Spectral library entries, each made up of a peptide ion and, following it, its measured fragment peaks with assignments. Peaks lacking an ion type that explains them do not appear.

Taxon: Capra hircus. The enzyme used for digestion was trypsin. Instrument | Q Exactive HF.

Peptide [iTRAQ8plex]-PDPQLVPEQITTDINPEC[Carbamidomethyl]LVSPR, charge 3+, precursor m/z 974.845
[101.070, 9%] <imm Q>
[175.119, 18%] <y1>
[199.109, 16%] <int. PE-CO>
[227.103, 29%] <int. PE>
[272.172, 18%] <y2>
[355.160, 59%] <int. PEQ>
[359.203, 27%] <y3>
[387.133, 12%] <int. PEC[Carbamidomethyl]>
[468.247, 9%] <int. PEQI>
[517.288, 100%] <b2>
[571.356, 8%] <y5>
[731.388, 13%] <y6>
[742.400, 27%] <b4>
[855.488, 44%] <b5>
[954.555, 59%] <b6>
[957.482, 52%] <y8>
[1071.523, 21%] <y9>
[1299.622, 15%] <y11>
[1501.736, 10%] <y13>
Match probability: 0.99